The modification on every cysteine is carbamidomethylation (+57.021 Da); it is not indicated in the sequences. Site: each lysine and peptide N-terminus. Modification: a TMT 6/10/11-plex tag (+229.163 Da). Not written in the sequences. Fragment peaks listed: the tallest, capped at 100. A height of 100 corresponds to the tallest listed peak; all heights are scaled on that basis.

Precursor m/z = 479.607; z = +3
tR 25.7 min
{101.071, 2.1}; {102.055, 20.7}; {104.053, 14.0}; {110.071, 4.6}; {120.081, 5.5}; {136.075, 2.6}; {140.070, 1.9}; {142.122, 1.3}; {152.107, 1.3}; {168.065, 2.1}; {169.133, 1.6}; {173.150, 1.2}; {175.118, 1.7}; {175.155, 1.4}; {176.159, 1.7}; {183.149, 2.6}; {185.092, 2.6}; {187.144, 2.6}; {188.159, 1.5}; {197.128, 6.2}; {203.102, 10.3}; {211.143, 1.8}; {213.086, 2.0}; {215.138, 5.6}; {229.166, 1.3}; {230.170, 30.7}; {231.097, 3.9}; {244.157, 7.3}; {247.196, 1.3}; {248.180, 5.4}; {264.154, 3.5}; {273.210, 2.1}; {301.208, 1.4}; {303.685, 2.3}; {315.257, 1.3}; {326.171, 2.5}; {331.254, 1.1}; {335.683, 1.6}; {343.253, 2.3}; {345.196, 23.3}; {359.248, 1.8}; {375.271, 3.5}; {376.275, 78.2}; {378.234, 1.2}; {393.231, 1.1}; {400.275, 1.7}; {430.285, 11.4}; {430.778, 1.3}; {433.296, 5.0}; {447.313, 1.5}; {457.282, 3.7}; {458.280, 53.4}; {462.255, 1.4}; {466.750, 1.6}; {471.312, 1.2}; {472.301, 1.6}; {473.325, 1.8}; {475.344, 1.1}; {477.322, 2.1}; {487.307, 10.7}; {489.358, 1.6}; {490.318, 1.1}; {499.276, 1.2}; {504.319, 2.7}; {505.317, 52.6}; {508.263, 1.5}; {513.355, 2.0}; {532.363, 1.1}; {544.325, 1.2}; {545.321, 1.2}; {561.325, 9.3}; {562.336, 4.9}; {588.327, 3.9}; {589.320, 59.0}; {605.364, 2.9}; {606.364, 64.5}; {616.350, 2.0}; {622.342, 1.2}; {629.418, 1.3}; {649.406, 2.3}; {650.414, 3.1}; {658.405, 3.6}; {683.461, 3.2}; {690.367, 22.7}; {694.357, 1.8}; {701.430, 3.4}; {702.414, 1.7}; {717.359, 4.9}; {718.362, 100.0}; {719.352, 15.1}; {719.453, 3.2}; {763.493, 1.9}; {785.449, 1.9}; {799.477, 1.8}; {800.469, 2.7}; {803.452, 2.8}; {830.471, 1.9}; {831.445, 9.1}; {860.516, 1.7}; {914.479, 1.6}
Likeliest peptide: DLMEITEK (0.99)
Mods: only the fixed ones; Monoisotopic mass: 1435.7998 Da; Bonds covered: 7 of 7; Precursor neutral mass: 1435.799 Da; Order not shown by the fragments: none
Marked peaks:
718.362 → b4
376.275 → y1
606.364 → y3
589.320 → b3
458.280 → b2
505.317 → y2
230.170 → whole tag
345.196 → b1
690.367 → a4
102.055 → imm. E
104.053 → imm. M
430.285 → a2
487.307 → y2-H2O
203.102 → int TE-CO
561.325 → a3
831.445 → b5
244.157 → y2-H2O²⁺
197.128 → int IT-H2O
215.138 → int IT
231.097 → int TE
719.453 → y4
803.452 → a5
187.144 → int IT-CO
303.685 → y3²⁺
213.086 → int TE-H2O
359.248 → y1-NH3
914.479 → b6-H2O

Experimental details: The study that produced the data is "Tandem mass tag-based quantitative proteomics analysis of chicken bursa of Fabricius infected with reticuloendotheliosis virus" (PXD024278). The sample was prepared from Gallus gallus. The sample: strain: specific-pathogen-free chicken; material: bursa of Fabricius; fraction: 5. Cleavage enzyme: trypsin. Tandem mass spectra were obtained on Q Exactive Plus by means of HCD fragmentation.